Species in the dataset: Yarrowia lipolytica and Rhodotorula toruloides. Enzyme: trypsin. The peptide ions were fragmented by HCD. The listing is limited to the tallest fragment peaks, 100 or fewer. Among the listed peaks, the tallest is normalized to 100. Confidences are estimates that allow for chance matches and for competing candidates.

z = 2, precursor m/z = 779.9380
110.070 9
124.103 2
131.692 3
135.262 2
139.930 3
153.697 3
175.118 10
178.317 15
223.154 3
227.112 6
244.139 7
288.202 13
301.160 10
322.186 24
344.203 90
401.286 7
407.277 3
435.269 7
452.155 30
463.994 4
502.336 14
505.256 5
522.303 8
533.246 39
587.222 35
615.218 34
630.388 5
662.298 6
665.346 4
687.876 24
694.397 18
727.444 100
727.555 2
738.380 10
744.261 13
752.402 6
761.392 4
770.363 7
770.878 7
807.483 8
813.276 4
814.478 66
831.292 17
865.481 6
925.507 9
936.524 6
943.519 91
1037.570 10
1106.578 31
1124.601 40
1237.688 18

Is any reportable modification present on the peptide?
No, none.

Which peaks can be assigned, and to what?
y1 +R 175.118, y6 694.397, y7 +I 807.483, y8 +E 936.524, y9 +T 1037.570, y10 +S 1124.601, y11 +L 1237.688, y12(2+) +H 687.876, b3 +IAH 322.186, b4 +L 435.269, b5 +S 522.303, b8 +TEI 865.481, a4 407.277, imm H 110.070

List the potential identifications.
IAHLSTEIPLTHAR - 99%

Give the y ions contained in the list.
y1, y6, y7, y8, y9, y10, y11 and y12.